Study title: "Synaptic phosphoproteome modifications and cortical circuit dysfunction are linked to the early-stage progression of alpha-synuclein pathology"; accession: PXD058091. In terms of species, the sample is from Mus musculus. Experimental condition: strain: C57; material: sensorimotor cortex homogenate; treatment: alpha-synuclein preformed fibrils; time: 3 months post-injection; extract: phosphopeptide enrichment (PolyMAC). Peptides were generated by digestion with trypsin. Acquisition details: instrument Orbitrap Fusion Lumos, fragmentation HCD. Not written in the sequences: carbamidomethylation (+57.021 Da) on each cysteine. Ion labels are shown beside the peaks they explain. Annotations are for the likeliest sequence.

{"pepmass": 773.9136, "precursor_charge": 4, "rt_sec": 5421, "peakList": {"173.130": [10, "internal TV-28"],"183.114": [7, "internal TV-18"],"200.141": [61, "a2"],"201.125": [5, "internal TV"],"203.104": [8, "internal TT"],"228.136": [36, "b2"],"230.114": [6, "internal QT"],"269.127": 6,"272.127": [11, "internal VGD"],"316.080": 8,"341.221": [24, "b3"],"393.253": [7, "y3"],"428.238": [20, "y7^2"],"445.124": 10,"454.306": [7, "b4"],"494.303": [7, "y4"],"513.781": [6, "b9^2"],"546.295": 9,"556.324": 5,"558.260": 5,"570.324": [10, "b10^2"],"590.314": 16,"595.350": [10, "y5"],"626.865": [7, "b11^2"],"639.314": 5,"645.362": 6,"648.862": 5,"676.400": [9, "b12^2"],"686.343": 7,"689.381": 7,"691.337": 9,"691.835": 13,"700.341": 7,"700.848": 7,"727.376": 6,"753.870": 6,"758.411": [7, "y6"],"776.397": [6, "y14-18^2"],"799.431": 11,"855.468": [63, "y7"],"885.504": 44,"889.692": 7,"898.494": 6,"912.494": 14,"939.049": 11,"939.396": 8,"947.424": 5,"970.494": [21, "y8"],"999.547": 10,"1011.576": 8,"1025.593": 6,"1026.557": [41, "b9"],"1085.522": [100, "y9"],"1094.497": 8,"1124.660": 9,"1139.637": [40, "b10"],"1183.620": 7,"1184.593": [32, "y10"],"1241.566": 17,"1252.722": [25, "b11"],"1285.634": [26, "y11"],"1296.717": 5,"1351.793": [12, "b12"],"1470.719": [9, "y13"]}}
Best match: NIILEEGKEILVGDVGQTVDDPYTTFVK (99%)
Modifications: none
Monoisotopic mass: 3091.5965 Da
Precursor error: +9.3 ppm
Share of listed intensity explained: 67%
Bond coverage: 17 of 27
Source protein: Cofilin-1 (Cfl1, P18760)
Protein positions: 46-73
Precursor neutral mass: 3091.625 Da